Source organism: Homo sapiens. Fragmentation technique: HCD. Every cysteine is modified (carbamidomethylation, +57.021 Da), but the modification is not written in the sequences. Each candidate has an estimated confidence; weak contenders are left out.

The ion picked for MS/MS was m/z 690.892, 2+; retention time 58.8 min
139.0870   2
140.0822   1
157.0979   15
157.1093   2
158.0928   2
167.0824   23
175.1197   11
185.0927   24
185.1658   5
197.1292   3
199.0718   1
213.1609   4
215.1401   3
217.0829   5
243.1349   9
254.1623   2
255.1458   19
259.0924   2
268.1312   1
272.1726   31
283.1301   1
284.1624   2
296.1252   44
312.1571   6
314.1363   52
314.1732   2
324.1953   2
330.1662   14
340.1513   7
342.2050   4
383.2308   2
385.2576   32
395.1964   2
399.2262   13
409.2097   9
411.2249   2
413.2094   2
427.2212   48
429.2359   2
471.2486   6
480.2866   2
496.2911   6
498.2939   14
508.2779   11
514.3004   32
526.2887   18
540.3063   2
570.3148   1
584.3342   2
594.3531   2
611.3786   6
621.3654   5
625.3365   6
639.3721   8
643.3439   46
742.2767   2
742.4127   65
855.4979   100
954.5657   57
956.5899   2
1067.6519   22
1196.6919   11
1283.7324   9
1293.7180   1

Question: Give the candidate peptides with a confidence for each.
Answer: PSELVLVEEIPR
P(correct): 99%

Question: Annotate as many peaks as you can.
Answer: 157.0979 a2 | 157.1093 y1-H2O | 158.0928 y1-NH3 | 167.0824 b2-H2O | 175.1197 y1 | 185.0927 b2 | 185.1658 internal LV-CO | 199.0718 internal SE-H2O | 213.1609 internal LV | 215.1401 internal EL-CO | 217.0829 internal SE | 243.1349 internal EL | 254.1623 y2-H2O | 255.1458 y2-NH3 | 259.0924 internal EE | 272.1726 y2 | 296.1252 b3-H2O | 312.1571 internal SEL-H2O | 314.1363 b3 | 324.1953 internal ELV-H2O | 330.1662 internal SEL | 342.2050 internal ELV | 385.2576 y3 | 399.2262 a4 | 409.2097 b4-H2O | 427.2212 b4 | 429.2359 internal SELV | 471.2486 internal LVEE | 496.2911 y4-H2O | 498.2939 a5 | 508.2779 b5-H2O | 514.3004 y4 | 526.2887 b5 | 611.3786 a6 | 621.3654 b6-H2O | 625.3365 y5-H2O | 639.3721 b6 | 643.3439 y5 | 742.4127 y6 | 855.4979 y7 | 954.5657 y8 | 1067.6519 y9 | 1196.6919 y10 | 1283.7324 y11

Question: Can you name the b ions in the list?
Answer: b2, b3, b4, b5 and b6.

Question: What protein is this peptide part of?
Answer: Malonate--CoA ligase ACSF3, mitochondrial (ACSF3, Q4G176), residues 547 to 558.